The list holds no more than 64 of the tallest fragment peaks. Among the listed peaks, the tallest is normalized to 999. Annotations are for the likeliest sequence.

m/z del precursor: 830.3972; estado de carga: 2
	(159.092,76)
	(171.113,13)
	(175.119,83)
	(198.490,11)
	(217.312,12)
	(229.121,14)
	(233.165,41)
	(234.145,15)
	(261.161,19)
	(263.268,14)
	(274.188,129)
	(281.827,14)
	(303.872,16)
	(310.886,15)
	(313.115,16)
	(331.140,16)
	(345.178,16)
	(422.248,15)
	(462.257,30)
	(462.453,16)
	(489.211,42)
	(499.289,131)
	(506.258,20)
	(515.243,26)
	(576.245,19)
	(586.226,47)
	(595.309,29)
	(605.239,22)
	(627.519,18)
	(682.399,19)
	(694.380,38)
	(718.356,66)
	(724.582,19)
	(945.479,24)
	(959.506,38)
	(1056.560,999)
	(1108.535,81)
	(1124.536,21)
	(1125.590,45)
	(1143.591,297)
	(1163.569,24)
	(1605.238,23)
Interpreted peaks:
mz,ion
234.145,y2 +SK
462.257,y4 +VE
959.506,y9
1056.560,y10 +P
1143.591,y11 +S
345.178,y3-H2O
1125.590,y11-H2O
313.115,b4-H2O
586.226,b6-H2O
171.113,internal AV
229.121,internal VE
331.140,internal SGW
595.309,internal PPESLA
159.092,immonium W
Suggested sequence: EGSGWSPPESLAVESK
Assignment confidence: 0.90
Also possible: n/a
Modifications: none; Formula: C72H110N18O27; Calculated monoisotopic mass: 1658.7788 Da; Precursor mass error: +0.6 ppm; Bond coverage: 5 of 15; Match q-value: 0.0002; From protein: CST complex subunit CTC1 (Ctc1, Q5SUQ9); Residues: 772-787; Protein's organism: Mus musculus; Stretches of unproven order: E1-W5, P8-A12, V13-E14, S15-K16

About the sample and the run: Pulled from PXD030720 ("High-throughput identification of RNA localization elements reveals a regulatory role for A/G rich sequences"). The sample comes from Mus musculus. Conditions of this sample: material: RNA pull-down eluate from differentiated neuronal cell lysate; extract: desthiobiotinylated RNA affinity purification. Digest: trypsin. Mass spectrometer used: Q Exactive HF. Where isotope peaks gave a fragment's charge, it was converted to its singly charged m/z.